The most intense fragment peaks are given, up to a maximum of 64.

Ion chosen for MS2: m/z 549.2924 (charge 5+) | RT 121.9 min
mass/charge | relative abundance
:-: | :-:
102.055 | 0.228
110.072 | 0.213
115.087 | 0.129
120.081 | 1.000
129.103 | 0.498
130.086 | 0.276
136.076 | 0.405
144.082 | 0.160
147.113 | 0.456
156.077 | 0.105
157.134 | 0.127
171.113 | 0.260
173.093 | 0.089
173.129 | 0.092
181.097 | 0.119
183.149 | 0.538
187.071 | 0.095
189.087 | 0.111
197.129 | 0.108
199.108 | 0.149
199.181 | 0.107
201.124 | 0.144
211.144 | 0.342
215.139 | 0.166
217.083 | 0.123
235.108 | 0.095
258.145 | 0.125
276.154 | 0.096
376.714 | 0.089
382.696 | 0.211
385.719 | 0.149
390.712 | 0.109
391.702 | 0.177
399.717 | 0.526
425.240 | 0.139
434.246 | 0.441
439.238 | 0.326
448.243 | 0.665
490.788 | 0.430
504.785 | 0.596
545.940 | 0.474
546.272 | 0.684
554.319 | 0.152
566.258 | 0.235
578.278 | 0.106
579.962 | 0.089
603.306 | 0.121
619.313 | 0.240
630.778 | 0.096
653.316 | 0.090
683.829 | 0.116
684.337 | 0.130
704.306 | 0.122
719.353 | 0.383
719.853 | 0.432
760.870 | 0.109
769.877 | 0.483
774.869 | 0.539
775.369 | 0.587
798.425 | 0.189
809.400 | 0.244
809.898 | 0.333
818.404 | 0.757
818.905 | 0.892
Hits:
* FGKHGGTIPIVPTAEFQDRISGASEK (90%)
Molecular formula: C122H192N34O38; Calculated monoisotopic mass: 2741.4137 Da; Mass error: +4.3 ppm; Intensity explained: 73%; Precursor neutral mass: 2741.426 Da
Identified fragments: 147.113 [y1], 276.154 [y2], 578.278 [y6], 619.313 [y11^2], 683.829 [y12^2], 719.353 [y13^2], 769.877 [y14^2], 818.404 [y15^2], 545.940 [y15^3], 798.425 [b8], 399.717 [b8^2], 448.243 [b9^2], 504.785 [b10^2], 554.319 [b11^2], 129.103 [y1-H2O], 130.086 [y1-NH3], 258.145 [y2-H2O], 173.093 [y3-H2O^2], 760.870 [y14-H2O^2], 809.400 [y15-H2O^2], 809.898 [y15-NH3^2], 390.712 [b8-H2O^2], 439.238 [b9-H2O^2], 171.113 [internal PT-CO], 173.129 [internal IS-CO], 181.097 [internal PT-H2O], 183.149 [internal IP-CO], 189.087 [internal SE-CO], 197.129 [internal VP], 199.108 [internal PT], 201.124 [internal IS], 211.144 [internal IP], 215.139 [internal TI], 217.083 [internal SE], 102.055 [immonium E], 110.072 [immonium H], 120.081 [immonium F], 546.272 [y15^3 M+1], 719.853 [y13^2 M+1], 818.905 [y15^2 M+1]

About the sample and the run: Species: Homo sapiens. Experimental condition: method: Q Exactive, LC-MS/MS. Proteolytic enzyme: trypsin. Note that fragmentation was by HCD.